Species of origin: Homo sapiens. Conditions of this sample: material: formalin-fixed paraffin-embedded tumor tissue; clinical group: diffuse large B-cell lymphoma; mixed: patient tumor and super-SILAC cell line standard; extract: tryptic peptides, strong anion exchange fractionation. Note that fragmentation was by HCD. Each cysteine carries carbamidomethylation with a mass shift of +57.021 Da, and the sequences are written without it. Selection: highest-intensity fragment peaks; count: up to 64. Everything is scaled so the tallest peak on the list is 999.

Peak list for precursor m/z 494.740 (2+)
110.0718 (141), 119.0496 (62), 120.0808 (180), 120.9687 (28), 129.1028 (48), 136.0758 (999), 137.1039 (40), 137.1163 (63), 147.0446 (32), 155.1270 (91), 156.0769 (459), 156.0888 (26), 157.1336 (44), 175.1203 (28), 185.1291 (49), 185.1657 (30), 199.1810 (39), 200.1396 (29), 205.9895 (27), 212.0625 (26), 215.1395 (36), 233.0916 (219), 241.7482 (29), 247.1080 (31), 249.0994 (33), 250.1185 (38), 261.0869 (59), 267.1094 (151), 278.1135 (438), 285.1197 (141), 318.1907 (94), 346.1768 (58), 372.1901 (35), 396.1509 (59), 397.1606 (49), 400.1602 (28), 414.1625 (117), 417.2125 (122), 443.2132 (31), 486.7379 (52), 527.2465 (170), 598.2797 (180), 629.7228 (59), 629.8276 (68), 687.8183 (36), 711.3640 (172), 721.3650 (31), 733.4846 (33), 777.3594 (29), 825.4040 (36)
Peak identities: 156.0769 (y1) | 285.1197 (y2) | 414.1625 (y3) | 527.2465 (y4) | 598.2797 (y5) | 711.3640 (y6) | 825.4040 (y7) | 278.1135 (b2) | 267.1094 (y2-H2O) | 396.1509 (y3-H2O) | 261.0869 (b2-NH3) | 250.1185 (a2) | 157.1336 (internal LA-CO) | 185.1291 (internal LA) | 443.2132 (internal AIEE) | 110.0718 (Imm-H) | 136.0758 (Imm-Y)
Sequences that fit:
1. YNLAIEEH, 99%
Mods: none; Elemental formula: C44H65N11O15; Share of listed intensity explained: 65%; Bond coverage: 7 of 7; Protein's organism: Homo sapiens; Observed mass: 987.465 Da